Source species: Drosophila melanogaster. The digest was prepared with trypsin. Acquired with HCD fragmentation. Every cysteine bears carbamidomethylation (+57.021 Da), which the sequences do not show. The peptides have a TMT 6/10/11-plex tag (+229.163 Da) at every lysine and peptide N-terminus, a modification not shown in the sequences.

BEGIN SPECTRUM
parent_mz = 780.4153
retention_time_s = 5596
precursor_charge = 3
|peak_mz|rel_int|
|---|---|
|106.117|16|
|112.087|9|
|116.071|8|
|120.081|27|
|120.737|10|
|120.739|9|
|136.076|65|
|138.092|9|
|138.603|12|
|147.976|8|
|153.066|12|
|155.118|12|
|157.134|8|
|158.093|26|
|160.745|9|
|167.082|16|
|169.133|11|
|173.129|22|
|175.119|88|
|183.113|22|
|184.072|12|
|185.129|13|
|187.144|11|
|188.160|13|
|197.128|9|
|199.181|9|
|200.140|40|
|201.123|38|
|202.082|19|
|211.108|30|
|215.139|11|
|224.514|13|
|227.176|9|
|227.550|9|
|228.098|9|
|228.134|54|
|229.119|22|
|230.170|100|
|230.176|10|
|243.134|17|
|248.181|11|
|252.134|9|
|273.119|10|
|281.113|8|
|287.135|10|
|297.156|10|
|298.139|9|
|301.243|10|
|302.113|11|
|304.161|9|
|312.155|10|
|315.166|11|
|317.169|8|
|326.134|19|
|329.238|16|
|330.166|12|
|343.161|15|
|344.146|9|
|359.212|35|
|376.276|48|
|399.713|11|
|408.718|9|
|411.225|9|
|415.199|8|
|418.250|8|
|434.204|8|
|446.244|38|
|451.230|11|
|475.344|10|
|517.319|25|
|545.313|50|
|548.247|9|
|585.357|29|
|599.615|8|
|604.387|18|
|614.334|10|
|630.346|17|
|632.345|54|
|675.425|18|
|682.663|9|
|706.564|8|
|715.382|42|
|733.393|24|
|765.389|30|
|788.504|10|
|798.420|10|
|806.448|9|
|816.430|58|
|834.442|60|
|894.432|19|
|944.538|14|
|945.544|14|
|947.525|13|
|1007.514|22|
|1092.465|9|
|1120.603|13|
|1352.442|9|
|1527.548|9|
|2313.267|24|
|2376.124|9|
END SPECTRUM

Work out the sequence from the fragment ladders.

Taking the precursor at m/z 780.4153 with its charge of 3+, we get a neutral mass of 2338.224 Da.

Reading the y ions from the C-terminus, with water plus a proton (19.018) as the start:
y1 175.119: +156.101 = R
y2 304.161: +129.042 = E
y3 451.230: +147.069 = F
y? 765.389: +314.159 = an unresolved gap
y? 894.432: +129.043 = E
y? 1007.514: +113.082 = L/I
y? 1120.603: +113.089 = L/I
Beyond the last y ion, up to the whole peptide (MH+): 1218.63 = an unresolved gap

The b-ion series, read from the N-terminus, with a start of 1.007 (one proton):
b1 359.212: +358.205 = E with the terminal +229.16
b2 446.244: +87.032 = S
b3 545.313: +99.069 = V
b4 632.345: +87.032 = S
b5 733.393: +101.048 = T
b6 834.442: +101.049 = T
b7 947.525: +113.083 = L/I

b 947.525 plus y 1120.603 differs from the neutral mass plus two protons by 272.11 = an unresolved gap

These steps get as far as ESVSTTL[gap 272.11]LLE[gap 314.159]FER, leaving the gaps open. Each L may be isoleucine.

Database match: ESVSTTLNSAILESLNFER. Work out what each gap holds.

272.11 = NSA (calculated 272.112)
314.159 = SLN (calculated 314.159)
The peptide's calculated mass is 2338.222 Da.

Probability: 0.99
Peak assignments:
112.087  immonium R-NH3
120.081  immonium F
158.093  y1-NH3
175.119  y1
230.170  cleaved tag
273.119  internal NSA
287.135  y2-NH3
297.156  internal LNS-H2O
304.161  y2
312.155  internal LES-H2O
315.166  internal LNS
330.166  internal LES
359.212  b1
418.250  a2
434.204  y3-NH3
446.244  b2
451.230  y3
517.319  a3
545.313  b3
548.247  y4-NH3
614.334  b4-H2O
632.345  b4
715.382  b5-H2O
733.393  b5
765.389  y6
806.448  a6
816.430  b6-H2O
834.442  b6
894.432  y7
947.525  b7
1007.514  y8
1120.603  y9